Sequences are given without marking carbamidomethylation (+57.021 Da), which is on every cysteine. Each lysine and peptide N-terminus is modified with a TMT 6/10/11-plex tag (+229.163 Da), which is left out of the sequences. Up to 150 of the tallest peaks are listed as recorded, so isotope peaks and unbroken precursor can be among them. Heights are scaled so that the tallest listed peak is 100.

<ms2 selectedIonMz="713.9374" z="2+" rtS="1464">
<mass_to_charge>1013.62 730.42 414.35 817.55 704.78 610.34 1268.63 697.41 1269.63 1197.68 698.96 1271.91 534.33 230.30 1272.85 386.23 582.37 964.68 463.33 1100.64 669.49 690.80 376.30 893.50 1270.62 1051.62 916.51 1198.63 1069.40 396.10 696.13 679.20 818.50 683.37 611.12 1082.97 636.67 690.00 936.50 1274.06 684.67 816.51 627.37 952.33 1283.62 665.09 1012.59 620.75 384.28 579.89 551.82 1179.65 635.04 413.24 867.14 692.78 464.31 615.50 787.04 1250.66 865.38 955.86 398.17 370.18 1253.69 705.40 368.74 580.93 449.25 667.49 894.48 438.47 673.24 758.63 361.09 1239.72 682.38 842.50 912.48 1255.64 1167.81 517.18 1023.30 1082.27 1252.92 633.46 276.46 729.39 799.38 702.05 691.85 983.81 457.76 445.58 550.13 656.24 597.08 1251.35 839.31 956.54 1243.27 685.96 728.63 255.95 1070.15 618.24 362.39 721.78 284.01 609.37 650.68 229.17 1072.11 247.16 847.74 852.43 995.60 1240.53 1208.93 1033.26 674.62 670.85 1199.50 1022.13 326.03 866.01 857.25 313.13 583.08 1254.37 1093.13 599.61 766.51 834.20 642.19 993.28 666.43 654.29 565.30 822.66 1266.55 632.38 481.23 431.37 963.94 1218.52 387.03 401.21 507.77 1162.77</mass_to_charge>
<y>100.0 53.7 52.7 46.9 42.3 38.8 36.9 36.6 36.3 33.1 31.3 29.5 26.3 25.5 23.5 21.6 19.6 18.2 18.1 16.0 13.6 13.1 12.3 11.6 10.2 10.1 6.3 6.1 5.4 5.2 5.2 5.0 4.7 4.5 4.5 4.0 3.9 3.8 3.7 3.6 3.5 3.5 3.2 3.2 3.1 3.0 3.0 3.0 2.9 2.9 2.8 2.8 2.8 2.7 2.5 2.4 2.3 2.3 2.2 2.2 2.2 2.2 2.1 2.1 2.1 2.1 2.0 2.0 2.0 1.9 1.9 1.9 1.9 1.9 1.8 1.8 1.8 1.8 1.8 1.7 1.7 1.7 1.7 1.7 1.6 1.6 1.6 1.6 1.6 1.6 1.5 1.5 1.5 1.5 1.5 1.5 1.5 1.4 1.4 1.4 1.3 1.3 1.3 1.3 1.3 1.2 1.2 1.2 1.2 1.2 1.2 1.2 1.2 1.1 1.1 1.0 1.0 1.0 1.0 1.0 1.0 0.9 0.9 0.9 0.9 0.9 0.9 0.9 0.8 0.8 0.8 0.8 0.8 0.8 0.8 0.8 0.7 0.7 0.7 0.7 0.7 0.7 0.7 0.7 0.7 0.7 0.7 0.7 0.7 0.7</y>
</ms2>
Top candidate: PSPVSPVASK
Probability: 0.99
Mass error: +0.4 ppm | Explained intensity: 55% | Backbone bonds with an ion: 8 of 9 | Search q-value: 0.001 | From protein: E3 ubiquitin-protein ligase RNF213 (Rnf213, E9Q555) | Location: 270-279 | Order not fixed by the main ion series: P6-V7
Ions assigned:
376.30 y1
386.23 a2
414.35 b2
463.33 y2
464.31 y2 13C
534.33 y3
582.37 a4
610.34 b4
615.50 y4-H2O
669.49 a5
697.41 b5
704.78 precursor-H2O(2+)
730.42 y5
817.55 y6
818.50 y6 13C
893.50 b7
894.48 b7 13C
916.51 y7
964.68 b8
1013.62 y8
1051.62 b9
1100.64 y9

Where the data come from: The study covers Homo sapiens and Mus musculus. Peptides were produced with trypsin as the protease. The technique used to fragment the peptides was CID. Fragment m/z values are accurate only to about 0.5.